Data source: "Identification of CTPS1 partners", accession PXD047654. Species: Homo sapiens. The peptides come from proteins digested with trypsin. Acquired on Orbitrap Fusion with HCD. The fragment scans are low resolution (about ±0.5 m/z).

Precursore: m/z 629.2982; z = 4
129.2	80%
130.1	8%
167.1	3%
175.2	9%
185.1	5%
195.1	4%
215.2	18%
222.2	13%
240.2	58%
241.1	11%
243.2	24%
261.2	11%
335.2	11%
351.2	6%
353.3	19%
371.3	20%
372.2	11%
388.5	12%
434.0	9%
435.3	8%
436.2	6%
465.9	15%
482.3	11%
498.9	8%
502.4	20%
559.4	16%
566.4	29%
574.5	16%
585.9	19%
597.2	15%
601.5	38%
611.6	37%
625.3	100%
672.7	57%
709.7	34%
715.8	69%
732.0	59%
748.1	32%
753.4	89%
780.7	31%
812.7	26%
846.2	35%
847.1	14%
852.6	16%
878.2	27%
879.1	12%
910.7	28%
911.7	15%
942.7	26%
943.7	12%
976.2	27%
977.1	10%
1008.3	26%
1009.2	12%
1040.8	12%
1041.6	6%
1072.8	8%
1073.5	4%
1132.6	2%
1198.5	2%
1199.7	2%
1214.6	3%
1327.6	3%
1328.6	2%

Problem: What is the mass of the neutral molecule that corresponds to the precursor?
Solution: Subtract 1.00728 from the m/z and multiply the result by 4: 2513.164 Da.

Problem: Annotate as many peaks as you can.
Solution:
| m/z | ion |
|---|---|
| 175.2 | y1 |
| 240.2 | b2-H2O |
| 353.3 | b3-H2O |
| 371.3 | b3 |
| 435.3 | y3 |
| 465.9 | y7²⁺ |
| 482.3 | b4-H2O |
| 566.4 | y4 |
| 585.9 | y14³⁺ |
| 672.7 | y16³⁺ |
| 715.8 | y17³⁺ |
| 732.0 | b18³⁺ |
| 748.1 | y12²⁺ |
| 753.4 | y18³⁺ |
| 780.7 | b19³⁺ |
| 812.7 | y13²⁺ |
| 852.6 | b14-H2O²⁺ |
| 878.2 | y14²⁺ |
| 942.7 | y15²⁺ |
| 1008.3 | y16²⁺ |
| 1040.8 | b17²⁺ |
| 1072.8 | y17²⁺ |
| 1073.5 | b9-H2O |

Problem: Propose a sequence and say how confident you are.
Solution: EKLEMEMEAARHEHQVMLM[Oxidation]R
Estimated confidence: highly likely
Not ruled out: EKLEMEMEAARHEHQVM[Oxidation]LMR (less likely)
Too few site-determining ions to place the modification firmly.

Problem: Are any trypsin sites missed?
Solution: It contains 2, located after K2 and R11.

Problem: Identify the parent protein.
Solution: Non-POU domain-containing octamer-binding protein (NONO, Q15233), residues 294 to 313.

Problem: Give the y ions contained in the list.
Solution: y1, y3, y4, y7, y12, y13, y14, y15, y16, y17 and y18.

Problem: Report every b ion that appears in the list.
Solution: b3, b17, b18 and b19.